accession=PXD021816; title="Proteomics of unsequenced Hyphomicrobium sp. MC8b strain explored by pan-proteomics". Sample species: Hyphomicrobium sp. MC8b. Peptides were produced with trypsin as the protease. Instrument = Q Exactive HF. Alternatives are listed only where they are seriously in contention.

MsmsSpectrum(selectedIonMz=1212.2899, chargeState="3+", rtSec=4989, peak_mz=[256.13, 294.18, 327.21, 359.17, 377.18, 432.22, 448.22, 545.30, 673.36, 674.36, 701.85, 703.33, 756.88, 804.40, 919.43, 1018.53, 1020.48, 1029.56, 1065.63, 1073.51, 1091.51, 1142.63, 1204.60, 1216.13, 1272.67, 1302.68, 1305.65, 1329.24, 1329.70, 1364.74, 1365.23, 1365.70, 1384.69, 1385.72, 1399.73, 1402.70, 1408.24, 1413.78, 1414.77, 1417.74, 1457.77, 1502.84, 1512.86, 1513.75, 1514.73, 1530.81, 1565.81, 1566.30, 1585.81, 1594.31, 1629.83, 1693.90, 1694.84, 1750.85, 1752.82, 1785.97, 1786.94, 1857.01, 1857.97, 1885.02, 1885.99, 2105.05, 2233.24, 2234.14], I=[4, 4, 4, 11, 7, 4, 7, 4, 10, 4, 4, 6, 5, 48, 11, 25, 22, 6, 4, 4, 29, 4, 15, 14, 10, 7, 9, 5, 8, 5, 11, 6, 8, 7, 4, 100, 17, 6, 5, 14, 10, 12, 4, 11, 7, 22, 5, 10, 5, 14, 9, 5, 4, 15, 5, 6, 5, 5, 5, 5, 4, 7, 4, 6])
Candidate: FTQAGSEVSALLGRIPSAVGYQPTLATDMGALQER [almost certain, 99%]
Matched intensity: 75% | Measured neutral mass: 3633.848 Da
Annotation: 432.22 y3; 545.30 y4; 673.36 y6; 804.40 y7; 919.43 y8; 1020.48 y9; 1091.51 y10; 1305.65 y12; 1402.70 y13; 701.85 y13 2+; 1750.85 y16; 2105.05 y20; 1364.74 y26 2+; 1408.24 y27 2+; 1457.77 y28 2+; 1565.81 y30 2+; 1594.31 y31 2+; 1629.83 y32 2+; 377.18 b3; 448.22 b4; 1204.60 b12; 1417.74 b14; 1530.81 b15; 1785.97 b18; 1885.02 b19; 1216.13 b24 2+; 1272.67 b25 2+; 1384.69 y13-H2O; 756.88 y14-H2O 2+; 1585.81 y31-NH3 2+; 359.17 b3-H2O; 1399.73 b14-H2O; 1502.84 a15; 1857.01 a19; 256.13 internal PSA; 1365.23 y26 2+ isotope; 1566.30 y30 2+ isotope